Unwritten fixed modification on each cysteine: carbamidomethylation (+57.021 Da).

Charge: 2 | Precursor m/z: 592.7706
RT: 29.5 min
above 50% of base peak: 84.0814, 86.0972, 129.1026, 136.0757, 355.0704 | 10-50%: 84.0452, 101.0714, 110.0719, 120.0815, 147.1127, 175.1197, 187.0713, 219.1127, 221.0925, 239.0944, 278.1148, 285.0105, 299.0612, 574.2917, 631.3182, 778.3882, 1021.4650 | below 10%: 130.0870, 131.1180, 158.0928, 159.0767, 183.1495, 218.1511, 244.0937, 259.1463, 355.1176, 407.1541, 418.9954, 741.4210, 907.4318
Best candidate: YGGEFGGVNER
Match confidence: 0.99
Calculated monoisotopic mass: 1183.5258 Da
Intensity explained: 46%
Bond coverage: 7 of 10
Source protein: Aldehyde dehydrogenase (Pden_4548, A1BAR7)
Assignments: imm. E-H2O at 84.0452; imm. F at 120.0815; imm. Y at 136.0757; y(1)-NH3 at 158.0928; GE-CO internal at 159.0767; y(1) at 175.1197; GE internal at 187.0713; b(2) at 221.0925; NE internal at 244.0937; b(3) at 278.1148; b(4) at 407.1541; y(5) at 574.2917; y(6) at 631.3182; y(7) at 778.3882; y(8) at 907.4318; y(10) at 1021.4650

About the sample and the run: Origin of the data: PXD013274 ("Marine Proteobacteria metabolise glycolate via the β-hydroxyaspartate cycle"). Sample from Paracoccus denitrificans PD1222. Experimental condition: strain: PD1222; material: cells; time: mid-exponential phase; extract: SDS lysate, tryptic peptides (SP3). The protease here was trypsin. These spectra were measured on Q Exactive.